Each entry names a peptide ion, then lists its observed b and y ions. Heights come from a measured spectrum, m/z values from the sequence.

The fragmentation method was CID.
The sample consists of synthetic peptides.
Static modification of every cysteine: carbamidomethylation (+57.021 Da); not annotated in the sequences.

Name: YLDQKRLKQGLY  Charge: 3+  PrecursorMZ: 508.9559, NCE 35
182.081 80 y_1
277.155 50 b_2
392.182 20 b_3
439.266 70 y_7 2+
480.245 10 y_4
503.314 70 y_8 2+
567.343 140 y_9 2+
615.851 50 b_10 2+
624.857 999 y_10 2+
672.393 290 b_11 2+
681.399 330 y_11 2+

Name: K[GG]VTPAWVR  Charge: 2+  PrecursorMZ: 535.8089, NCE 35
175.119 80 y_1
274.187 210 y_2
314.682 270 y_5 2+
342.214 649 b_2
365.206 10 y_6 2+
399.219 20 b_6 2+
443.261 679 b_3
460.267 80 y_3
540.314 20 b_4
611.351 40 b_5
628.357 829 y_5
729.404 999 y_6
797.430 60 b_6
828.473 40 y_7
896.499 20 b_7

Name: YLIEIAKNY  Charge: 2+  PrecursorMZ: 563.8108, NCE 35
182.081 120 y_1
277.155 699 b_2
296.124 280 y_2
369.195 20 y_6 2+
390.239 210 b_3
416.252 20 b_7 2+
424.219 350 y_3
425.737 250 y_7 2+
473.274 210 b_8 2+
482.279 50 y_8 2+
495.256 649 y_4
519.281 490 b_4
608.340 420 y_5
632.365 370 b_5
703.403 440 b_6
737.383 739 y_6
831.497 430 b_7
850.467 999 y_7
945.540 460 b_8
963.551 50 y_8

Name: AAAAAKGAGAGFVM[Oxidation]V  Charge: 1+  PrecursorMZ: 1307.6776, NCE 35
364.190 10 y_3
484.288 90 b_6
541.309 110 b_7
568.280 20 y_5
612.346 220 b_8
639.317 30 y_6
669.368 90 b_9
696.339 70 y_7
740.405 140 b_10
767.376 40 y_8
797.426 100 b_11
824.397 350 y_9
944.495 420 b_12
952.492 250 y_10
1023.529 200 y_11
1043.563 999 b_13
1094.566 110 y_12
1165.603 190 y_13
1190.599 380 b_14

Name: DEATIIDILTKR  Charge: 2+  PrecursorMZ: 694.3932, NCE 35
245.077 120 b_2
303.214 30 y_2
316.114 100 b_3
373.232 20 y_6 2+
404.262 110 y_3
417.162 120 b_4
429.774 50 y_7 2+
486.316 120 y_8 2+
517.346 190 y_4
530.246 110 b_5
536.840 310 y_9 2+
572.358 490 y_10 2+
607.337 40 b_11 2+
630.430 440 y_5
636.880 230 y_11 2+
643.330 90 b_6
745.457 609 y_6
758.357 50 b_7
858.541 999 y_7
871.441 40 b_8
971.625 380 y_8
984.525 20 b_9
1072.672 180 y_9
1143.710 70 y_10
1213.667 10 b_11

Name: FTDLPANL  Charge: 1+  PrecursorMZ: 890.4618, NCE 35
364.150 30 b_3
414.235 999 y_4
477.234 50 b_4
527.319 60 y_5
574.287 30 b_5
642.346 20 y_6
645.324 90 b_6
743.393 20 y_7
759.367 180 b_7